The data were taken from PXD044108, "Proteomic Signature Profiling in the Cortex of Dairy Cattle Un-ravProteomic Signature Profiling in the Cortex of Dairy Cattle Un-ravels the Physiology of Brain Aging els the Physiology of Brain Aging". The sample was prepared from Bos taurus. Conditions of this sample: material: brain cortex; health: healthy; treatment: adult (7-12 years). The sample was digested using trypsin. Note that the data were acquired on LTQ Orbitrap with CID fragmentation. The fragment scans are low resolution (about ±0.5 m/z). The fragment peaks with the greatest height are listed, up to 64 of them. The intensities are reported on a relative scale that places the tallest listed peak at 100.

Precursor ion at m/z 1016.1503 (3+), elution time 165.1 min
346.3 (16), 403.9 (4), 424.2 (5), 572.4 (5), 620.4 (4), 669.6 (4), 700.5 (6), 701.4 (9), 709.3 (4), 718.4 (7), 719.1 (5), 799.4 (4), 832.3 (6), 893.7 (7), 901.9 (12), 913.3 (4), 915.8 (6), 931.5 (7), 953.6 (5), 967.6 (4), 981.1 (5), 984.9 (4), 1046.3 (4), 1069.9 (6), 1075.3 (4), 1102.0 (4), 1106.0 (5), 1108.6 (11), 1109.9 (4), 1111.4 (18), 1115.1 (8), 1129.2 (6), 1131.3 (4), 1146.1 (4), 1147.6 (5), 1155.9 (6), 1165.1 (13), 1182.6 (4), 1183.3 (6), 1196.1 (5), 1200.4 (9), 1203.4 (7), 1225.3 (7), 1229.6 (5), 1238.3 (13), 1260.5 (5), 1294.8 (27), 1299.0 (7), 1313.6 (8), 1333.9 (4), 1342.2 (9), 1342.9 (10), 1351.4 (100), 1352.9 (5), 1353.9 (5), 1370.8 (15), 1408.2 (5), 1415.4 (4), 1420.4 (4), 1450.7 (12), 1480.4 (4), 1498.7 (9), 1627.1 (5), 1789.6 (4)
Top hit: C[+57.0215]DQDAQNPLSAGLQGAC[+57.0215]LMDTVELLQAK (very strong, 99%)
Modified residues: carbamidomethylation on C1 and carbamidomethylation on C17; Calculated mass: 3045.4206 Da; Precursor mass error: +2.8 ppm; Cleavages seen: 13 of 27; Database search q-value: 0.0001; Protein: Dynactin subunit 2 (DCTN2, Q3ZCF0); Position in protein: 242-269; Protein's organism: Bos taurus; Residues the ladder does not order: C1-Q6, P8-A11, G12-L13, G15-L18, M19-D20, T21-V22
Assigned peaks: 1351.4 b25^2; 1294.8 b24^2; 1111.4 b10-H2O; 346.3 y3; 1370.8 b13; 1165.1 y22^2; 1238.3 b23^2; 901.9 y8; 1450.7 b27^2; 1108.6 y21^2; 701.4 y6; 1498.7 b14; 1200.4 b11; 1342.2 b25-H2O^2; 1313.6 y25-H2O^2 or y25-NH3^2; 1115.1 b21-H2O^2; 718.4 b6; 832.3 b7; 1147.6 y10; 572.4 y5; 1415.4 b26^2; 1182.6 b11-H2O